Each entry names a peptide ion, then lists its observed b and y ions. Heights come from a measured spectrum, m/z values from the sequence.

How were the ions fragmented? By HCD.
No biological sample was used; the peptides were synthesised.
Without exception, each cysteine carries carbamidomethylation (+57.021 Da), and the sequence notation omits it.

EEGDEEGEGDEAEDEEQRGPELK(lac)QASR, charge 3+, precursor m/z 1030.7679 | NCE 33
175.119 (18.9) [y1]
259.092 (14.0) [b2]
316.114 (7.9) [b3]
431.141 (9.8) [b4]
671.365 (19.5) [y11²⁺]
735.887 (14.0) [y12²⁺]
774.447 (8.1) [y6]
800.408 (33.9) [y13²⁺]
857.921 (25.9) [y14²⁺]
922.443 (8.2) [y15²⁺]
957.961 (22.6) [y16²⁺]
1022.483 (41.3) [y17²⁺]
1057.564 (10.7) [y9]
1079.996 (17.1) [y18²⁺]
1108.507 (92.2) [y19²⁺]
1173.028 (17.2) [y20²⁺]
1201.539 (100.0) [y21²⁺]
1266.060 (24.7) [y22²⁺]
1330.581 (11.2) [y23²⁺]
1388.095 (9.9) [y24²⁺]
1416.606 (10.0) [y25²⁺]

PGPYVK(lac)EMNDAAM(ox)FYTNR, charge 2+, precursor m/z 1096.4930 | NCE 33
155.081 (39.8) [b2]
175.119 (18.8) [y1]
252.134 (17.0) [b3]
289.162 (12.6) [y2]
390.210 (25.4) [y3]
415.198 (100.0) [b4]
514.266 (65.1) [b5]
553.273 (28.7) [y4]
700.341 (27.7) [y5]
714.382 (36.6) [b6]
843.425 (21.8) [b7]
847.377 (11.6) [y6]
918.414 (15.5) [y7]
974.465 (11.2) [b8]
989.451 (28.6) [y8]
1019.456 (6.6) [y16²⁺]
1088.508 (9.0) [b9]
1104.478 (14.9) [y9]
1203.535 (13.9) [b10]
1218.521 (27.6) [y10]
1274.572 (5.1) [b11]
1345.609 (3.8) [b12]
1349.561 (33.9) [y11]
1478.604 (39.6) [y12]
1678.720 (42.5) [y13]
1777.788 (12.5) [y14]
1940.852 (3.6) [y15]

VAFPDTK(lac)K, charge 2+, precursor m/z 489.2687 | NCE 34
147.113 (32.3) [y1]
171.113 (43.7) [b2]
318.181 (2.6) [b3]
330.682 (52.1) [y5²⁺]
347.229 (16.4) [y2]
404.216 (6.5) [y6²⁺]
448.277 (28.2) [y3]
563.304 (19.9) [y4]
660.356 (100.0) [y5]
807.425 (19.5) [y6]
878.462 (11.5) [y7]

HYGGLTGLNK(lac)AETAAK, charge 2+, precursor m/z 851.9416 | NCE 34
147.113 (20.7) [y1]
218.150 (21.2) [y2]
289.187 (16.6) [y3]
301.130 (100.0) [b2]
358.151 (6.7) [b3]
390.235 (23.4) [y4]
415.172 (9.6) [b4]
519.277 (16.9) [y5]
528.257 (16.2) [b5]
557.288 (28.4) [b10²⁺]
590.314 (21.6) [y6]
592.807 (6.0) [b11²⁺]
629.304 (8.8) [b6]
686.326 (5.6) [b7]
707.852 (2.7) [b13²⁺]
790.430 (11.4) [y7]
799.410 (13.5) [b8]
904.473 (16.5) [y8]
913.453 (13.8) [b9]
1017.557 (4.3) [y9]
1074.579 (19.1) [y10]
1113.569 (12.6) [b10]
1175.627 (22.1) [y11]
1184.606 (12.9) [b11]
1288.711 (2.8) [y12]
1313.648 (11.3) [b12]
1345.732 (8.2) [y13]
1402.754 (59.7) [y14]
1414.696 (4.6) [b13]
1485.733 (5.4) [b14]
1556.770 (4.2) [b15]
1565.817 (17.4) [y15]

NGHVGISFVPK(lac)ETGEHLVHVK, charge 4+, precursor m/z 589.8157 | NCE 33
147.113 (10.5) [y1]
172.072 (1.9) [b2]
246.181 (8.1) [y2]
309.131 (10.8) [b3]
333.172 (1.8) [b7²⁺]
366.729 (2.1) [y6²⁺]
383.240 (16.4) [y3]
406.706 (2.3) [b8²⁺]
408.199 (12.2) [b4]
456.240 (0.9) [b9²⁺]
465.220 (8.2) [b5]
482.309 (8.6) [y4]
482.596 (39.8) [y12³⁺]
510.285 (1.9) [y9²⁺]
515.619 (1.6) [y13³⁺]
574.807 (2.0) [y10²⁺]
578.305 (17.2) [b6]
595.393 (6.0) [y5]
631.347 (2.5) [y16³⁺]
665.337 (23.6) [b7]
674.865 (10.8) [y11²⁺]
723.391 (100.0) [y12²⁺]
732.452 (4.9) [y6]
748.381 (1.0) [b14²⁺]
772.925 (3.8) [y13²⁺]
812.405 (39.5) [b8]
861.494 (1.2) [y7]
911.473 (6.4) [b9]
1019.563 (10.9) [y9]
1148.606 (16.3) [y10]
1348.722 (3.8) [y11]

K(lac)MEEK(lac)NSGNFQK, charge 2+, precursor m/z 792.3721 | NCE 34
147.113 (58.0) [y1]
275.171 (75.1) [y2]
332.164 (73.8) [b2]
422.240 (37.8) [y3]
461.206 (69.6) [b3]
536.283 (15.5) [y4]
590.249 (23.2) [b4]
593.304 (45.2) [y5]
680.336 (45.5) [y6]
790.365 (9.5) [b5]
794.379 (75.4) [y7]
904.408 (5.4) [b6]
994.495 (50.3) [y8]
1123.538 (47.1) [y9]
1252.580 (100.0) [y10]
1383.621 (26.2) [y11]

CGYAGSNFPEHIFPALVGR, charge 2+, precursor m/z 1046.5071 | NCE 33
175.119 (9.9) [y1]
232.140 (15.3) [y2]
331.209 (9.2) [y3]
444.293 (5.2) [y4]
505.301 (4.9) [y9²⁺]
515.330 (3.4) [y5]
612.383 (56.0) [y6]
618.348 (10.1) [y11²⁺]
691.883 (8.4) [y12²⁺]
759.451 (51.7) [y7]
792.420 (3.7) [y14²⁺]
820.931 (6.8) [y15²⁺]
856.449 (4.0) [y16²⁺]
872.535 (29.1) [y8]
1009.594 (25.0) [y9]
1138.637 (8.7) [y10]
1235.690 (100.0) [y11]
1382.758 (13.3) [y12]
1496.801 (7.8) [y13]
1583.833 (6.7) [y14]
1640.854 (5.8) [y15]

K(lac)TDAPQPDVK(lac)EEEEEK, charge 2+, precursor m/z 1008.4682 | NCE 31
147.113 (10.4) [y1]
276.155 (6.7) [y2]
302.171 (37.6) [b2]
405.198 (6.3) [y3]
417.198 (100.0) [b3]
488.235 (74.8) [b4]
534.241 (10.3) [y4]
585.288 (2.6) [b5]
652.299 (4.3) [y10²⁺]
663.283 (8.5) [y5]
677.330 (1.3) [b11²⁺]
713.346 (21.1) [b6]
716.328 (1.0) [y11²⁺]
764.854 (19.6) [y12²⁺]
792.326 (12.8) [y6]
800.373 (6.2) [y13²⁺]
806.373 (0.5) [b13²⁺]
810.399 (0.8) [b7]
857.886 (0.7) [y14²⁺]
908.410 (1.2) [y15²⁺]
925.426 (3.1) [b8]
992.442 (31.2) [y7]
1024.495 (7.1) [b9]
1091.510 (9.5) [y8]
1206.537 (3.9) [y9]
1224.611 (0.7) [b10]
1303.590 (83.6) [y10]
1353.653 (0.5) [b11]
1431.649 (4.5) [y11]
1482.696 (1.0) [b12]
1528.701 (66.1) [y12]
1599.738 (5.5) [y13]
1611.738 (0.7) [b13]
1714.765 (4.9) [y14]
1815.813 (1.0) [y15]

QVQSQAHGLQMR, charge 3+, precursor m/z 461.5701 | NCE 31
175.119 (20.6) [y1]
217.613 (0.2) [y3²⁺]
228.134 (14.6) [b2]
302.665 (0.1) [y5²⁺]
306.159 (9.0) [y2]
356.193 (1.6) [b3]
371.195 (60.7) [y6²⁺]
390.193 (2.1) [b7²⁺]
406.713 (22.3) [y7²⁺]
418.704 (0.3) [b8²⁺]
434.218 (19.4) [y3]
443.225 (3.1) [b4]
470.743 (8.6) [y8²⁺]
475.246 (0.2) [b9²⁺]
514.259 (78.0) [y9²⁺]
539.275 (0.8) [b10²⁺]
547.302 (15.6) [y4]
571.283 (0.6) [b5]
578.288 (23.1) [y10²⁺]
604.324 (100.0) [y5]
604.796 (0.3) [b11²⁺]
627.822 (5.9) [y11²⁺]
642.321 (0.2) [b6]
741.382 (36.5) [y6]
812.420 (23.8) [y7]
836.401 (0.1) [b8]
940.478 (4.9) [y8]
949.485 (0.3) [b9]
1027.510 (4.0) [y9]
1155.569 (0.1) [y10]

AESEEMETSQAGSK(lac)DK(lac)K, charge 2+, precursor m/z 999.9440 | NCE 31
147.113 (25.8) [y1]
201.087 (51.9) [b2]
288.119 (20.8) [b3]
347.229 (54.3) [y2]
417.162 (24.4) [b4]
462.256 (38.3) [y3]
546.204 (44.7) [b5]
597.304 (1.0) [y10²⁺]
662.372 (27.8) [y4]
677.245 (24.5) [b6]
727.346 (1.6) [y12²⁺]
749.404 (22.6) [y5]
791.867 (0.7) [y13²⁺]
806.287 (17.8) [b7]
806.425 (83.0) [y6]
877.463 (95.4) [y7]
907.335 (8.9) [b8]
964.425 (2.3) [y16²⁺]
994.367 (10.7) [b9]
1005.521 (20.5) [y8]
1092.553 (100.0) [y9]
1122.426 (6.2) [b10]
1193.463 (1.6) [b11]
1193.601 (86.5) [y10]
1250.484 (3.0) [b12]
1322.643 (55.8) [y11]
1337.516 (2.8) [b13]
1453.684 (34.3) [y12]
1582.726 (7.7) [y13]
1798.801 (0.8) [y15]

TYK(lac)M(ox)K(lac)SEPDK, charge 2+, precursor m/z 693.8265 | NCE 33
147.113 (27.5) [y1]
262.140 (16.9) [y2]
265.118 (20.2) [b2]
359.193 (100.0) [y3]
465.234 (26.6) [b3]
488.235 (12.1) [y4]
561.771 (39.6) [y8²⁺]
575.267 (34.9) [y5]
612.270 (6.4) [b4]
643.303 (11.3) [y9²⁺]
775.383 (45.8) [y6]
812.386 (3.4) [b5]
922.419 (56.7) [y7]
1122.535 (61.6) [y8]
1285.598 (3.6) [y9]

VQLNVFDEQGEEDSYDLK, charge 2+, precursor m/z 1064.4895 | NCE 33
147.113 (6.1) [y1]
228.134 (100.0) [b2]
260.197 (18.9) [y2]
341.218 (13.3) [b3]
375.224 (8.9) [y3]
455.261 (19.2) [b4]
538.287 (8.2) [y4]
554.330 (13.7) [b5]
625.319 (26.6) [y5]
701.398 (2.2) [b6]
740.346 (14.8) [y6]
869.389 (13.5) [y7]
998.431 (4.7) [y8]
1055.453 (30.7) [y9]
1183.511 (7.4) [y10]
1312.554 (18.1) [y11]
1427.581 (24.0) [y12]
1574.649 (39.6) [y13]
1673.718 (7.9) [y14]
1787.761 (8.3) [y15]
1900.845 (5.0) [y16]

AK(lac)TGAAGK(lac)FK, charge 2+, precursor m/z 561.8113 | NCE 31
147.113 (34.7) [y1]
272.160 (76.1) [b2]
294.181 (9.5) [y2]
347.200 (11.0) [y6²⁺]
373.208 (19.1) [b3]
415.224 (4.8) [b8²⁺]
430.230 (2.8) [b4]
494.297 (6.7) [y3]
501.267 (9.7) [b5]
526.293 (16.9) [y9²⁺]
551.319 (10.9) [y4]
572.304 (4.3) [b6]
622.356 (10.2) [y5]
629.325 (3.8) [b7]
693.393 (3.0) [y6]
750.414 (40.2) [y7]
829.441 (2.6) [b8]
851.462 (100.0) [y8]
1051.578 (2.3) [y9]